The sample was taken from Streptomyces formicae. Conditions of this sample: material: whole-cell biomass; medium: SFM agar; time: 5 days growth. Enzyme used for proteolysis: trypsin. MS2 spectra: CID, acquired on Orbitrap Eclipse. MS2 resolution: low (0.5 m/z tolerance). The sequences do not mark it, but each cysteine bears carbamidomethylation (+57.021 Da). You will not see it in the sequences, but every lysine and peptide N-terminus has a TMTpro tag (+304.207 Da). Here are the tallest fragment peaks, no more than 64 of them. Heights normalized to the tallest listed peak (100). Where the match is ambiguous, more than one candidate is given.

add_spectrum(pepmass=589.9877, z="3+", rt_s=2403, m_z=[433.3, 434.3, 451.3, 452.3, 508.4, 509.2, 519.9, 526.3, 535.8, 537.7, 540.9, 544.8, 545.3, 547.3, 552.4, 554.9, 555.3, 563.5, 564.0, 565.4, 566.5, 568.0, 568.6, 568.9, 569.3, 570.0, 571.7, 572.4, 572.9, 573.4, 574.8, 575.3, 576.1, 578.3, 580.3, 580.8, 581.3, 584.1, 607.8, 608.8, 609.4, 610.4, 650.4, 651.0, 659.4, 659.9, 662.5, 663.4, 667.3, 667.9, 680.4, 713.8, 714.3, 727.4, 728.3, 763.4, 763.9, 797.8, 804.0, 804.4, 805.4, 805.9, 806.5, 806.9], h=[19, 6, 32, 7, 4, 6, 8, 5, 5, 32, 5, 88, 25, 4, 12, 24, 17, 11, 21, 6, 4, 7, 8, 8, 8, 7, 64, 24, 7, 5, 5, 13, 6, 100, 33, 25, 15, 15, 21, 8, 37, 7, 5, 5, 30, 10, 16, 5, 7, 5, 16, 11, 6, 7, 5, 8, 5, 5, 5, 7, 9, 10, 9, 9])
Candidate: GAPGSGGDNAAGTK (good)
Mods: only the fixed ones | Molecular formula: C61[13C]14H124N18[15N]4O26 | Precursor mass error: +0.3 ppm | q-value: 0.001 | Order not shown by the fragments: G1-A10
Peak identities: 451.3 (y1), 552.4 (y2), 609.4 (y3), 680.4 (y4), 544.8 (b10²⁺), 580.3 (b11²⁺), 662.5 (y4-H2O), 659.4 (b13²⁺ or y12-H2O²⁺), 584.1 (precursor-H2O³⁺), 610.4 (y3 M+1)